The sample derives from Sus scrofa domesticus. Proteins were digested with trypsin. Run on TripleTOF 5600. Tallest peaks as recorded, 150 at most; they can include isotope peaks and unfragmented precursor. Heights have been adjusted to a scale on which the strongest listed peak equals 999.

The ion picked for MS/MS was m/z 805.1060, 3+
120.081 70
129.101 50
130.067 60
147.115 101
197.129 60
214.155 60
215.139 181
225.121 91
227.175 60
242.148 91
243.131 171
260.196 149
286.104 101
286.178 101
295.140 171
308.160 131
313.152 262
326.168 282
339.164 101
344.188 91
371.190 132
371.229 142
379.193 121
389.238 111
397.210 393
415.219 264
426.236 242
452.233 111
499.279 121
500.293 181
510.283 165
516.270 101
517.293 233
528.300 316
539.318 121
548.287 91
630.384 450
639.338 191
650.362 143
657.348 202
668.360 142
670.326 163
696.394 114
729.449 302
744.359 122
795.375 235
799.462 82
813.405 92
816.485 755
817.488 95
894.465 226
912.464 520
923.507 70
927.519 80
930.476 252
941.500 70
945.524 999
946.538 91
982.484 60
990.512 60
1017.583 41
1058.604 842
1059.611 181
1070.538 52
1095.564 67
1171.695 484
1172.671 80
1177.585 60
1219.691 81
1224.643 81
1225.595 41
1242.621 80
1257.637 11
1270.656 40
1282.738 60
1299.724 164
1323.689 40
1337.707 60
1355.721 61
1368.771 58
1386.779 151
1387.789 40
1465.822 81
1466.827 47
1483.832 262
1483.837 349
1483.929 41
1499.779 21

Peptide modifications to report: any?
Modifications to report: none.

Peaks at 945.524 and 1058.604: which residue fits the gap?
Taking the difference yields 113.080, in agreement with leucine or isoleucine (L/I), residue mass 113.084.

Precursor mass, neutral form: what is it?
Result 2412.296 Da; calc: (m/z − 1.00728) × 3.

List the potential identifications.
- EITAIESSVPSQLLESVLQELK 99%

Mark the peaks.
{"147.115": "y1", "260.196": "y2", "389.238": "y3", "517.293": "y4", "630.384": "y5", "729.449": "y6", "816.485": "y7", "945.524": "y8", "1058.604": "y9", "1171.695": "y10", "1386.779": "y12", "1483.837": "y13", "243.131": "b2", "344.188": "b3", "415.219": "b4", "528.300": "b5", "657.348": "b6", "930.476": "b9", "1242.621": "b12", "1355.721": "b13", "129.101": "y1-H2O", "371.229": "y3-H2O", "499.279": "y4-H2O", "799.462": "y7-NH3", "927.519": "y8-H2O", "1282.738": "y11-NH3", "1368.771": "y12-H2O", "1465.822": "y13-H2O", "225.121": "b2-H2O", "326.168": "b3-H2O", "397.210": "b4-H2O", "510.283": "b5-H2O", "639.338": "b6-H2O", "813.405": "b8-H2O", "912.464": "b9-H2O", "1225.595": "b12-NH3", "1337.707": "b13-H2O", "215.139": "a2", "197.129": "internal-VP", "214.155": "internal-QL-CO", "227.175": "internal-LL", "242.148": "internal-QL", "286.178": "internal-ITA", "295.140": "internal-PSQ-H2O", "313.152": "internal-PSQ", "371.190": "internal-LQE", "426.236": "internal-PSQL", "539.318": "internal-PSQLL", "668.360": "internal-PSQLLE", "817.488": "y7 iso1", "1059.611": "y9 iso1", "1387.789": "y12 iso1", "1466.827": "y13-H2O iso1"}

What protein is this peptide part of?
Nuclear pore complex protein Nup155 (A0A8D1QV09), residues 753 to 774 (shared; other genes: 24).